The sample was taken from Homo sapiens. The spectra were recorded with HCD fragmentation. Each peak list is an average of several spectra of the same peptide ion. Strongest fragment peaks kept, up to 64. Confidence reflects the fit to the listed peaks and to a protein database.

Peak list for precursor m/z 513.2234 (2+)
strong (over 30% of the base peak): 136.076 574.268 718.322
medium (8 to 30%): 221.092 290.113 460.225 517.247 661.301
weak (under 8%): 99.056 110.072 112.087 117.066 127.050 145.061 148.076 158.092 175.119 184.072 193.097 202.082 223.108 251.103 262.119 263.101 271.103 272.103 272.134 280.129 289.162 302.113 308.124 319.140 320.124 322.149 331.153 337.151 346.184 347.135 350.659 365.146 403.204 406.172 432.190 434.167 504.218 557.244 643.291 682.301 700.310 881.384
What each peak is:
y_1 +R 175.119
y_3 +GG 289.162
y_4 +G 346.184
y_5 +G 403.204
y_6 +G 460.225
y_7 +G 517.247
y_8 +G 574.268
y_9 +S 661.301
y_9^2 331.153
y_10 +G 718.322
y_11 +Y 881.384
b_2 +GS 145.061
b_3 +Y 308.124
b_4 +G 365.146
y_1-NH3 158.092
y_3-NH3 272.134
y_8-NH3 557.244
y_9-H2O 643.291
y_9-H2O^2 322.149
y_10-H2O 700.310
y_10-H2O^2 350.659
y_11-H2O^2 432.190
b_2-H2O 127.050
b_3-H2O 290.113
b_4-H2O 347.135
b_5-H2O 434.167
a_2 117.066
a_3 280.129
a_4 337.151
precursor-H2O^2 504.218
int. GSG-H2O 184.072
int. YG-CO 193.097
int. GSG 202.082
int. YG 221.092
int. SY-CO 223.108
int. SY 251.103
imm(R-NH3) 112.087
imm(Y) 136.076
Putative peptide: GSYGSGGGGGGGR
ID confidence: very strong
PTMs: none | Elemental formula: C39H60N16O17 | Organism: Homo sapiens